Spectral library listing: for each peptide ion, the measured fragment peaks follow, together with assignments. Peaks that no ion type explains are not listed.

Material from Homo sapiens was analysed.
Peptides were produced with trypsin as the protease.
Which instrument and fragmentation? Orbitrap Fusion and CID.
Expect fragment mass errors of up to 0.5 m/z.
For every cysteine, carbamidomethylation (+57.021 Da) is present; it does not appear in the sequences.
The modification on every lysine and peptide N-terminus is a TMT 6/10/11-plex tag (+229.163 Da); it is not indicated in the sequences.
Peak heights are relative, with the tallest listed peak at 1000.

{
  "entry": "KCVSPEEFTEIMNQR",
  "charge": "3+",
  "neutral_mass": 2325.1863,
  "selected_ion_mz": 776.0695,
  "peak_mz": [374.45, 417.33, 423.97, 467.47, 548.36, 580.54, 587.53, 645.12, 661.57, 697.58, 718.68, 760.08, 790.59, 824.59, 833.54, 846.73, 880.93, 889.97, 891.27, 892.39, 915.43, 933.67, 955.49, 1012.99, 1038.27, 1076.39, 1167.32, 1168.48, 1296.40, 1393.51, 1394.48, 1480.61, 1481.71],
  "I": [221, 81, 354, 545, 222, 568, 71, 961, 577, 129, 648, 271, 304, 295, 1000, 194, 74, 411, 475, 110, 79, 329, 130, 123, 370, 373, 193, 111, 66, 310, 195, 185, 108],
  "ann": ["b2^2", "y3", "b3^2", "b4^2", "y4", "b6^2", "b1", "b7^2", "y5", "y11^2", "b8^2", "b9-18^2", "y13^2 or y6", "b10-18^2", "b10^2", "b3", "b11-18^2", "b11^2", "y7", "y7 iso1", "b4-18", "b4", "b12^2", "b13^2", "y8", "b14^2", "y9", "y9 iso1", "y10", "y11", "y11 iso1", "y12", "y12 iso1"]
}
Assignment confidence: confident